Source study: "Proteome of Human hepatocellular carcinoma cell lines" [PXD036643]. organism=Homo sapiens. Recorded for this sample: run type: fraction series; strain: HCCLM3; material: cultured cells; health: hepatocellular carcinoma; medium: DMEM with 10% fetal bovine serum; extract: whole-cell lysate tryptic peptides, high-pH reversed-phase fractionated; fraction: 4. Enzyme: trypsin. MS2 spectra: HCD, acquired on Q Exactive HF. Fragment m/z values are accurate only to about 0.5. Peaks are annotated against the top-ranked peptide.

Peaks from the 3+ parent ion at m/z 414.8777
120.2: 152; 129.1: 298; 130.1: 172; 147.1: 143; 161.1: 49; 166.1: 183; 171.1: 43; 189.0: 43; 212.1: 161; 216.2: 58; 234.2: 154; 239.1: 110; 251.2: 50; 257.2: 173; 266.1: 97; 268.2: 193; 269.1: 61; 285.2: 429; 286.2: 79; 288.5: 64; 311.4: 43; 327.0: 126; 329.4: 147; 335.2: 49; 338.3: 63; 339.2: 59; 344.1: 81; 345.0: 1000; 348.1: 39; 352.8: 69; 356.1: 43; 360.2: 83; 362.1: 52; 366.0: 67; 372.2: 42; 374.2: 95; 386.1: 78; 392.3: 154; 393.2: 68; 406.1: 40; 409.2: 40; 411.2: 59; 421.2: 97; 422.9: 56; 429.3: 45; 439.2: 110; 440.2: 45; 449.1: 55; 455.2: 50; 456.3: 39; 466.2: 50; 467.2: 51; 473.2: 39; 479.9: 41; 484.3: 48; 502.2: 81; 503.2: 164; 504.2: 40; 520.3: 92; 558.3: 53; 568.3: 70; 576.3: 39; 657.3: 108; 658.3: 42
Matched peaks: y1 (147.1); y2 (234.2); y3 (335.2); y4 (392.3); y5 (520.3); y6 (657.3); y6++ (329.4); y8++ (429.3); y9++ (479.9); b2 (285.2); b3 (386.1); b4 (473.2); y1-H2O (129.1); y2-H2O (216.2); y4-H2O (374.2); y5-H2O (502.2); y5-NH3 (503.2); b5-H2O (568.3); a2 (257.2); imm. F (120.2); y5-NH3 isotope (504.2); y6 isotope (658.3)
Ranking:
- FHTSLHQGTSK 99%
Elemental formula: C54H83N17O17; Error: -3.2 ppm; Intensity explained: 40%; Bond coverage: 9 of 10; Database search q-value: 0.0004; Species: Homo sapiens; Precursor neutral mass: 1241.611 Da; Peptide ends: one end was not made by the enzyme; Residues the ladder does not order: F1-H2